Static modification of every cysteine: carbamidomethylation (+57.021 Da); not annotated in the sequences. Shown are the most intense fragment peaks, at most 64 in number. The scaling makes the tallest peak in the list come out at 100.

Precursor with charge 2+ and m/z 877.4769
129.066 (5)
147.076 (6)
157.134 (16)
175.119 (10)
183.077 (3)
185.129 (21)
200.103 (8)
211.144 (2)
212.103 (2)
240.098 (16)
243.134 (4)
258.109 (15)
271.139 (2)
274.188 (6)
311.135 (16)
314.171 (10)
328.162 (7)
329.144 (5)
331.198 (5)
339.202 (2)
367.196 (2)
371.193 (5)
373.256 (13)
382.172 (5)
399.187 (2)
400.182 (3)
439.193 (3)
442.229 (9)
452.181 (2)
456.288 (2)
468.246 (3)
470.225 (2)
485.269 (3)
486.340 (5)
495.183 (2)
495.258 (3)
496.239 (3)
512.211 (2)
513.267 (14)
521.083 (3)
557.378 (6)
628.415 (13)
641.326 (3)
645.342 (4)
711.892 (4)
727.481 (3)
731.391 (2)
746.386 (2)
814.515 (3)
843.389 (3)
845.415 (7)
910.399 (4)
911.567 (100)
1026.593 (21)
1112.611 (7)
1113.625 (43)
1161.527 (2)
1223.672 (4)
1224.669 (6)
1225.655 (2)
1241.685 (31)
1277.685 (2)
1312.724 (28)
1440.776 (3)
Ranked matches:
- ALEQAQSDPSVAAIVVR (confidence 99%)
Elemental formula: C75H128N22O26
Mass error: +1.3 ppm
Bonds covered: 15 of 16
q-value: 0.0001
Neutral mass: 1752.939 Da
Annotation: 911.567: y9 | 1113.625: y11 | 1241.685: y12 | 1312.724: y13 | 185.129: b2 | 1026.593: y10 | 157.134: a2 | 240.098: internal EQ-H2O | 311.135: internal EQA-H2O | 258.109: internal EQ | 513.267: b5 | 628.415: y6 | 373.256: y3 | 314.171: b3 | 175.119: y1 | 442.229: b4 | 200.103: internal QA | 328.162: internal QAQ | 274.188: y2 | 1224.669: y12-NH3 | 557.378: y5 | 486.340: y4 | 371.193: internal LEQ | 329.144: internal EQA | 1223.672: y12-H2O | 243.134: internal LE | 711.892: y14-H2O++ | 485.269: a5 | 496.239: b5-NH3 | 727.481: y7 | 1440.776: y14 | 495.258: b5-H2O | 814.515: y8 | 641.326: b6 | 843.389: b8 | 456.288: y9++ | 399.187: internal DPSV

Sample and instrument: The sample was taken from Myxococcus xanthus DK 1622. Sample details: strain: DK1622 derivative. Digestion was done with trypsin. The spectra were recorded on Q Exactive.